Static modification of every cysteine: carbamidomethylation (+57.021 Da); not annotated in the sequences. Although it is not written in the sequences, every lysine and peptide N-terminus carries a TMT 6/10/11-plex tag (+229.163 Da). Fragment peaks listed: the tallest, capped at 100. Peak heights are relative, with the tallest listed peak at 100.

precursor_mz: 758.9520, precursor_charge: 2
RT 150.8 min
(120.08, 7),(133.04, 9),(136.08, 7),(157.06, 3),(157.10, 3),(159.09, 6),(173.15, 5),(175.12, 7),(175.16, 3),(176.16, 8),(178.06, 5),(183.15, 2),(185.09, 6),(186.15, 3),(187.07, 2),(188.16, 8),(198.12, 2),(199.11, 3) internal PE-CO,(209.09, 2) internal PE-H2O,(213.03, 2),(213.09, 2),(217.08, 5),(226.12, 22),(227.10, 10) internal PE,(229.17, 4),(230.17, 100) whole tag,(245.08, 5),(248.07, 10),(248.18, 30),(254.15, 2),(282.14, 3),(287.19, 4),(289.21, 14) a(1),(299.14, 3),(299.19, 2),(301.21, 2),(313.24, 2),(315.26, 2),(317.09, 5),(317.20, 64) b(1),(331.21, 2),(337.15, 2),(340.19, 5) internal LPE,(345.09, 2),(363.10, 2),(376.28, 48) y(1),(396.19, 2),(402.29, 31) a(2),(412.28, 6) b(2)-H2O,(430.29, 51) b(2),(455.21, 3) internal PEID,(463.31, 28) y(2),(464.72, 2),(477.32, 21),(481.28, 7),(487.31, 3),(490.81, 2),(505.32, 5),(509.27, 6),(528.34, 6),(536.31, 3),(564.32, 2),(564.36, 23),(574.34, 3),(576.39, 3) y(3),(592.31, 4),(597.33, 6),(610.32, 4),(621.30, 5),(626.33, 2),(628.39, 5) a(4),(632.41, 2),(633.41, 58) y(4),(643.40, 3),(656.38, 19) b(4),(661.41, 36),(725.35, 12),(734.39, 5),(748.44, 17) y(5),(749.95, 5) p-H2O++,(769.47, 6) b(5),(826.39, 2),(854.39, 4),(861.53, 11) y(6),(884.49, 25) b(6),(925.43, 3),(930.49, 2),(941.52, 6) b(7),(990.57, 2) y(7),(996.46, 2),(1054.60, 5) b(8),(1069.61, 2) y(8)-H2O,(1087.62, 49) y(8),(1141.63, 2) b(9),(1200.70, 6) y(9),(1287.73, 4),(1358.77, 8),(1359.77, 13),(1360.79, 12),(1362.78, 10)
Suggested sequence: SLPEIDGLSK
Assignment confidence: 0.99
Modifications: only the fixed ones; Matched intensity: 58%; Bond coverage: 9 of 9; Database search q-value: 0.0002; Measured neutral mass: 1515.889 Da

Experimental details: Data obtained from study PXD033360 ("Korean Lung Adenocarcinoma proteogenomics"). Derived from Homo sapiens. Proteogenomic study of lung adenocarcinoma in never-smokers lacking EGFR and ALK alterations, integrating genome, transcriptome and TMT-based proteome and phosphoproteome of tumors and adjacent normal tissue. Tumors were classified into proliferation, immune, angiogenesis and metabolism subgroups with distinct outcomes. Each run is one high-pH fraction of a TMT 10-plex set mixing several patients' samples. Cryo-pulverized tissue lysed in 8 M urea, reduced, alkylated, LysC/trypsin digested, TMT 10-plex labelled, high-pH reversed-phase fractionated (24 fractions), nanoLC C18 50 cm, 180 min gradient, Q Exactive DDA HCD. Experimental condition: material: lung tissue; clinical group: never-smoker lung adenocarcinoma without EGFR or ALK alteration; extract: tryptic peptides, high-pH reversed-phase fraction, global proteome; fraction: 21. The protease used was trypsin. Acquisition details: instrument Q Exactive, fragmentation HCD.